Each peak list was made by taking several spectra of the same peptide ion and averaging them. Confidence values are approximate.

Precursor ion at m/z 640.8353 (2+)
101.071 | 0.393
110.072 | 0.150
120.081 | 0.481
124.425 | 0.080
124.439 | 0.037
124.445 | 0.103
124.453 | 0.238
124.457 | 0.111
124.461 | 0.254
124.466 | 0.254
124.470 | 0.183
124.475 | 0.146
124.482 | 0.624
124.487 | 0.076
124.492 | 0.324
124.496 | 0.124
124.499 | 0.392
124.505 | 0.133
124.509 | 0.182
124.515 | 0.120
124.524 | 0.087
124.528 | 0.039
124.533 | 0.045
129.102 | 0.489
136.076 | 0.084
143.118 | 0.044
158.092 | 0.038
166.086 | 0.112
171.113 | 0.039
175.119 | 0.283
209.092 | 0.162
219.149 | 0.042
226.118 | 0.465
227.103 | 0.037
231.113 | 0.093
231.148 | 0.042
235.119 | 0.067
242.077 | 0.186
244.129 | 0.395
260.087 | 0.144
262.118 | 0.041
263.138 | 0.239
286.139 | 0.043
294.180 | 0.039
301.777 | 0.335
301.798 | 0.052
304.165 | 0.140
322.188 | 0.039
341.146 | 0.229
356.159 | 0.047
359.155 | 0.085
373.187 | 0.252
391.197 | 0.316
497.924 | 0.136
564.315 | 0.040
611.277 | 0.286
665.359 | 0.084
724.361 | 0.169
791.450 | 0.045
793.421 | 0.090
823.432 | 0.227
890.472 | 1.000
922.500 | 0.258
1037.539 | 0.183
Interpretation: DKFPQTELFR
How sure: strong, 85%
Formula: C59H89N15O17
Calculated mass: 1279.6561 Da
Residues the ladder does not order: D1-K2, E7-L8
Assignments:
immonium Q 101.071
immonium F 120.081
y1-NH3 158.092
y1 175.119
b2-H2O 226.118
b2-NH3 227.103
b2 244.129
y2 322.188
internal-QTE-H2O 341.146
internal-QTE 359.155
b3-H2O 373.187
b3 391.197
y4 564.315
y5 665.359
y6 793.421
y7 890.472
y8 1037.539

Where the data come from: The sample derives from Escherichia coli. Fragmented by HCD.